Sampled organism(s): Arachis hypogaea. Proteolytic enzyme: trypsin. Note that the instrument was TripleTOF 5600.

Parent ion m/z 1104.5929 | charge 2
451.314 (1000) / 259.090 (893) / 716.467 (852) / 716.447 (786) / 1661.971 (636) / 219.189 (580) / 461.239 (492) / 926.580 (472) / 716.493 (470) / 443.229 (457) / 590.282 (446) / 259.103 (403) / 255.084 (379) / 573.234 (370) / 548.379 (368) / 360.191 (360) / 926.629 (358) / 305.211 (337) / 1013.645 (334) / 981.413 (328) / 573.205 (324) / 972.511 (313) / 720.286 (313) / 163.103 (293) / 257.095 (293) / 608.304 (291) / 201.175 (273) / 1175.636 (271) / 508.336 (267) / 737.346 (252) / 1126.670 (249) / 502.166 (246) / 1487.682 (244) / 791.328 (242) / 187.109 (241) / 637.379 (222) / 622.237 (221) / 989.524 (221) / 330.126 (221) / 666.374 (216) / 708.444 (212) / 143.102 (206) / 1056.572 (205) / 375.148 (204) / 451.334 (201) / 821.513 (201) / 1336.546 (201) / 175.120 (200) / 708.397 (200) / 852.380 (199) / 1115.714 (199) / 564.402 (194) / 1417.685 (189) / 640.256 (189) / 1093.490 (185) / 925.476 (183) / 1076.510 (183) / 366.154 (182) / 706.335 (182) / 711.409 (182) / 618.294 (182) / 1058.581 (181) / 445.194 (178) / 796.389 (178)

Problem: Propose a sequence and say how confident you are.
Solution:
* [+42.0106]-AVFTFEDEITSPLPPAK[+304.2054]: 98%

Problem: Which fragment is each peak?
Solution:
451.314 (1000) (y1) / 259.090 (893) (unknown) / 716.467 (852) (y4) / 716.447 (786) (unknown) / 1661.971 (636) (unknown) / 219.189 (580) (unknown) / 461.239 (492) (b4) / 926.580 (472) (y6) / 716.493 (470) (unknown) / 443.229 (457) (b4-H2O) / 590.282 (446) (unknown) / 259.103 (403) (unknown) / 255.084 (379) (unknown) / 573.234 (370) (unknown) / 548.379 (368) (unknown) / 360.191 (360) (b3) / 926.629 (358) (unknown) / 305.211 (337) (whole tag) / 1013.645 (334) (y7) / 981.413 (328) (b8) / 573.205 (324) (unknown) / 972.511 (313) (unknown) / 720.286 (313) (unknown) / 163.103 (293) (unknown) / 257.095 (293) (unknown) / 608.304 (291) (b5) / 201.175 (273) (unknown) / 1175.636 (271) (unknown) / 508.336 (267) (unknown) / 737.346 (252) (b6) / 1126.670 (249) (unknown) / 502.166 (246) (unknown) / 1487.682 (244) (unknown) / 791.328 (242) (unknown) / 187.109 (241) (unknown) / 637.379 (222) (unknown) / 622.237 (221) (unknown) / 989.524 (221) (y15-H2O^2) / 330.126 (221) (unknown) / 666.374 (216) (unknown) / 708.444 (212) (unknown) / 143.102 (206) (unknown) / 1056.572 (205) (unknown) / 375.148 (204) (unknown) / 451.334 (201) (unknown) / 821.513 (201) (unknown) / 1336.546 (201) (unknown) / 175.120 (200) (unknown) / 708.397 (200) (unknown) / 852.380 (199) (b7) / 1115.714 (199) (unknown) / 564.402 (194) (unknown) / 1417.685 (189) (unknown) / 640.256 (189) (unknown) / 1093.490 (185) (unknown) / 925.476 (183) (unknown) / 1076.510 (183) (b9-H2O) / 366.154 (182) (unknown) / 706.335 (182) (unknown) / 711.409 (182) (unknown) / 618.294 (182) (unknown) / 1058.581 (181) (unknown) / 445.194 (178) (unknown) / 796.389 (178) (unknown)

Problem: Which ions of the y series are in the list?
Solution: y1, y4, y6 and y7.

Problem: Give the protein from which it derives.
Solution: Bet v I/Major latex protein domain-containing protein (Ahy_A01g001134, A0A445EM52), residues 2 to 18.

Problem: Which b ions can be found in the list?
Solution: b3, b4, b5, b6, b7 and b8.